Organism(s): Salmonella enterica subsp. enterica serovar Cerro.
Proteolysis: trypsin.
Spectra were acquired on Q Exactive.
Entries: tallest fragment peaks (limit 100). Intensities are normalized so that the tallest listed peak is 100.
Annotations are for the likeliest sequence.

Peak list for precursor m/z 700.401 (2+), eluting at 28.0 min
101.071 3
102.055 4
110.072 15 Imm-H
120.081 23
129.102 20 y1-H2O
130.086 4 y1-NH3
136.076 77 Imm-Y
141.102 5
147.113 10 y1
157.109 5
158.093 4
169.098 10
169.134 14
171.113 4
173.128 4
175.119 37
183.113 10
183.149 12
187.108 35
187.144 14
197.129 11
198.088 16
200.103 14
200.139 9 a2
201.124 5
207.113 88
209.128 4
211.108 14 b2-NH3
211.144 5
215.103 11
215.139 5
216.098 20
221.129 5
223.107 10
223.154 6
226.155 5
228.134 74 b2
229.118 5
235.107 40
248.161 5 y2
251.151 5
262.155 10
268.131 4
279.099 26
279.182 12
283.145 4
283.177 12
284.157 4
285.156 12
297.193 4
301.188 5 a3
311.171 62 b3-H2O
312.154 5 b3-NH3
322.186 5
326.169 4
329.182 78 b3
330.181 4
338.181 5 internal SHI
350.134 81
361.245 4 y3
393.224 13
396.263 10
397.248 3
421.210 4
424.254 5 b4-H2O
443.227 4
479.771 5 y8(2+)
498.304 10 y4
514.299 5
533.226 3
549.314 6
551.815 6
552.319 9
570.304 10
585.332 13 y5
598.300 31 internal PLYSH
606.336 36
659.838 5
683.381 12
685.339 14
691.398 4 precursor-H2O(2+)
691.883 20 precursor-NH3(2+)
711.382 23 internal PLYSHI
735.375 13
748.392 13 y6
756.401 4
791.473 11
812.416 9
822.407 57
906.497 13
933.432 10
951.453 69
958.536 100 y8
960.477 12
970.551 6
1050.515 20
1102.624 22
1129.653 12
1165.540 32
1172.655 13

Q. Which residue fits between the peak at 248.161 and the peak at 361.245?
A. The spacing comes out at 113.084. That corresponds to leucine or isoleucine (L/I), residue mass 113.084.

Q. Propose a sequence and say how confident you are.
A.
* INTLPLYSHITK (prob. 99%)
Probable co-eluting peptide: AYDVESEGGVAFR/2 at m/z 700.33, with 175.119 is y1 | 235.107 is b2 | 322.186 is y2 | 350.134 is b3 | 393.224 is y3 | 549.314 is y5 | 606.336 is y6 | 735.375 is y7 | 822.407 is y8 | 951.453 is y9 | 1050.515 is y10